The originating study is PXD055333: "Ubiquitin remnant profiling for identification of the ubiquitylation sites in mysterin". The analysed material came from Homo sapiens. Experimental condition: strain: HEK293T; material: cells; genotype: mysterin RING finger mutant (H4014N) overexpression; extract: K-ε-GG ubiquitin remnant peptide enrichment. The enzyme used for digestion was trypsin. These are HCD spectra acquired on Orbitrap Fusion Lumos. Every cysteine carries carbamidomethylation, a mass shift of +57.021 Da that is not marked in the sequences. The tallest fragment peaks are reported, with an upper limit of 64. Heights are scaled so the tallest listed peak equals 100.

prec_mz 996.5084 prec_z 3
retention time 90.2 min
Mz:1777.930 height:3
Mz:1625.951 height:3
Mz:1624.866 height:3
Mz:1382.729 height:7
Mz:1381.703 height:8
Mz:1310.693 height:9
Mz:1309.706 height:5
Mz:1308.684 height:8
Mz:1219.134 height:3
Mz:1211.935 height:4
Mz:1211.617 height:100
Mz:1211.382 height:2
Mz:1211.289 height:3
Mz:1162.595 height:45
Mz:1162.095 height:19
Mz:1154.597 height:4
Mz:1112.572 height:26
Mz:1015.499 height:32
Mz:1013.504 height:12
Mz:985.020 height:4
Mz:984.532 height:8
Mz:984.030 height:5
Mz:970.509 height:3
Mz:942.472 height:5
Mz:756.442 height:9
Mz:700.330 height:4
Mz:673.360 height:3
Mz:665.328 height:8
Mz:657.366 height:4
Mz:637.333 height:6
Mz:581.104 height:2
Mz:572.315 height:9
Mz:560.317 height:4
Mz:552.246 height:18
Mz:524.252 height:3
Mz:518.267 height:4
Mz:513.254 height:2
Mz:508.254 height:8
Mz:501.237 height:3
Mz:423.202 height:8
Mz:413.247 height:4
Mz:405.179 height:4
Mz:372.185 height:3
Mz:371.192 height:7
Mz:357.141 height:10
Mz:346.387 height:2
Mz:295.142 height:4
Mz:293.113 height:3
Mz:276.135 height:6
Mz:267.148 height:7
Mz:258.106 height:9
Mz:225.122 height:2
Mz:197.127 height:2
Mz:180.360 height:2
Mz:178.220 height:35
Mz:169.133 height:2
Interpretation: FFQELPGSDPVFK[GG]AVPVPNMTPSGVGR, 90%
Modifications: a diglycine remnant of ubiquitin on K13
Chemical formula: C136H207N35O39S
Calculated monoisotopic mass: 2986.5011 Da
Precursor mass error: +0.8 ppm
Bond coverage: 10 of 26
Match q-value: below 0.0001
Protein match: Pyridoxal-dependent decarboxylase domain-containing protein 1 (PDXDC1, Q6P996)
Residues: 394-420
Organism: Homo sapiens
Observed mass: 2986.503 Da
Order taken from the database: P6-D9, P10-A14, P16-V17, P18-M20, P22-R27
Fragment annotation:
* 1211.617 = y12
* 1162.595 = y22++ 13C
* 1015.499 = y10
* 1162.095 = y22++
* 552.246 = b4
* 357.141 = internal-PGSD
* 258.106 = internal-QE
* 756.442 = internal-PVFK[GG]AV
* 572.315 = y6
* 1310.693 = y13
* 508.254 = y10++
* 984.532 = y18++ 13C
* 423.202 = b3
* 665.328 = b5
* 267.148 = a2
* 371.192 = internal-QEL
* 637.333 = a5
* 276.135 = internal-FQ
* 984.030 = y18++
* 405.179 = internal-FQE
* 413.247 = internal-K[GG]AV
* 295.142 = b2
* 560.317 = internal-VFK[GG]A
* 673.360 = y7
* 524.252 = a4
* 197.127 = internal-PV
* 169.133 = internal-PV-CO